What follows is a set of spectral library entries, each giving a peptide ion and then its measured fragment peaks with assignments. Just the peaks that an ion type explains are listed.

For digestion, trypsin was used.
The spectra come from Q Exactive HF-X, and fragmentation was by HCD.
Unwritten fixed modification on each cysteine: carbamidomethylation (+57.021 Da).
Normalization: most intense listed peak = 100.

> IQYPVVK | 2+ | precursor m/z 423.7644
129.104 : 31 <y1-H2O>
130.088 : 15 <y1-NH3>
136.078 : 12 <imm. Y>
147.115 : 30 <y1>
169.136 : 20 <int(PV-CO)>
197.132 : 24 <int(PV)>
214.158 : 5 <a2>
221.659 : 6 <y4²⁺>
225.127 : 25 <b2-NH3>
228.175 : 7 <y2-H2O>
233.132 : 8 <int(YP-CO)>
242.154 : 54 <b2>
246.185 : 46 <y2>
261.127 : 16 <int(YP)>
264.139 : 6 <int(QY-CO)>
292.133 : 6 <int(QY)>
296.201 : 20 <int(PVV)>
345.255 : 7 <y3>
360.197 : 26 <int(YPV)>
405.218 : 12 <b3>
442.309 : 78 <y4>
459.268 : 17 <int(YPVV)>
605.375 : 100 <y5>
716.409 : 45 <y6-NH3>
733.432 : 45 <y6>
Probability: 99%

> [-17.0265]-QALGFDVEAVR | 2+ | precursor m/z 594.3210
101.073 : 17 <imm. Q>
102.057 : 31 <imm. E>
120.083 : 69 <imm. F>
155.084 : 23 <a2>
175.122 : 69 <y1>
296.165 : 18 <b3>
345.230 : 28 <y3>
353.185 : 20 <b4>
474.274 : 22 <y4>
573.343 : 61 <y5>
688.374 : 60 <y6>
835.442 : 80 <y7>
892.465 : 93 <y8>
1005.549 : 100 <y9>
Probability: 90%

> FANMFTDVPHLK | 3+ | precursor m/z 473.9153
104.055 : 7 <imm. M>
120.083 : 100 <imm. F>
129.104 : 7 <y1-H2O>
130.089 : 4 <y1-NH3>
147.115 : 10 <y1>
186.090 : 8 <int(AN)>
191.121 : 22 <a2>
217.086 : 3 <int(TD)>
218.099 : 8 <int(NM-CO)>
219.117 : 11 <b2>
221.131 : 2 <int(FT-CO)>
235.124 : 19 <int(PH)>
242.189 : 2 <y2-H2O>
246.094 : 6 <int(NM)>
247.662 : 5 <y4²⁺>
249.127 : 2 <int(FT)>
251.124 : 4 <int(MF-CO)>
251.154 : 4 <int(HL)>
260.201 : 11 <y2>
279.121 : 2 <int(MF)>
317.132 : 3 <int(ANM)>
333.161 : 19 <b3>
348.206 : 4 <int(PHL)>
393.164 : 4 <int(NMF)>
397.262 : 6 <y3>
436.206 : 2 <a4>
464.201 : 5 <b4>
494.316 : 42 <y4>
593.386 : 9 <y5>
611.274 : 2 <b5>
708.414 : 11 <y6>
809.465 : 14 <y7>
956.536 : 8 <y8>
Probability: 99%

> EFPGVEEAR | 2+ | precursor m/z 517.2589
102.057 : 3 <a1>
120.083 : 16 <imm. F>
127.088 : 3 <int(PG-CO)>
155.084 : 14 <int(PG)>
158.095 : 1 <y1-NH3>
175.122 : 7 <y1>
201.126 : 8 <int(VE-CO)>
229.121 : 6 <int(VE)>
246.160 : 14 <y2>
249.127 : 42 <a2>
254.154 : 6 <int(PGV)>
259.114 : 4 <b2-H2O>
277.122 : 5 <b2>
370.195 : 2 <y7-H2O²⁺>
375.203 : 7 <y3>
379.201 : 100 <y7²⁺>
383.199 : 3 <int(PGVE)>
452.736 : 2 <y8²⁺>
504.248 : 19 <y4>
512.245 : 3 <int(PGVEE)>
603.317 : 12 <y5>
660.341 : 42 <y6>
740.362 : 2 <y7-NH3>
757.395 : 53 <y7>
Probability: 99%